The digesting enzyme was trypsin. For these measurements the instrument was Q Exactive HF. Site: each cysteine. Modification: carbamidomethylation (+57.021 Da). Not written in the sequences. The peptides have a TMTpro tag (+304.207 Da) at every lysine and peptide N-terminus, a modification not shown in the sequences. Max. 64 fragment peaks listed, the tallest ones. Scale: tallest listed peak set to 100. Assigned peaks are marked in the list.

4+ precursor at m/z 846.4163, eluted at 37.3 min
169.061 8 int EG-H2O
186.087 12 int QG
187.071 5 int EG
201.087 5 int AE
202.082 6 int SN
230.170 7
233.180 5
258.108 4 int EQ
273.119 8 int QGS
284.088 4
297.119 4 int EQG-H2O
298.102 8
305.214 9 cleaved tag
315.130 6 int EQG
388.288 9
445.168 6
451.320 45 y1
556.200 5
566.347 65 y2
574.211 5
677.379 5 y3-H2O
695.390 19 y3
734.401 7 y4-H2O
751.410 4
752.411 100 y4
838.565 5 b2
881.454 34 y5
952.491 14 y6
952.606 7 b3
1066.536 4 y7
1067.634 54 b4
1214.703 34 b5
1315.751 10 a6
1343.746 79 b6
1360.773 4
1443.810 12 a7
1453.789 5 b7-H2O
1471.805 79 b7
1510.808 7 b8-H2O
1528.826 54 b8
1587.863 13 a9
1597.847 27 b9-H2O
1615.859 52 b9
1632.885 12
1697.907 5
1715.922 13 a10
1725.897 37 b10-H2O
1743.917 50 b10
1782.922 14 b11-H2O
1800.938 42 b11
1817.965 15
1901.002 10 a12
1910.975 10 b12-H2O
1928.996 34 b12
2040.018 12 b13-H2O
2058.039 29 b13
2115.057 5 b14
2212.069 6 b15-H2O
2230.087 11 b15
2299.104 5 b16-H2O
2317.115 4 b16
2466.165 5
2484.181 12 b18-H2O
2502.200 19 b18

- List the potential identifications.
  TKNDFEQGSQGQEGDSNAEGEDK (99%)

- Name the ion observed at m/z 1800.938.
  At m/z 1800.938: b11, corresponding to the first 11 residues (TKNDFEQGSQG), charge 1+.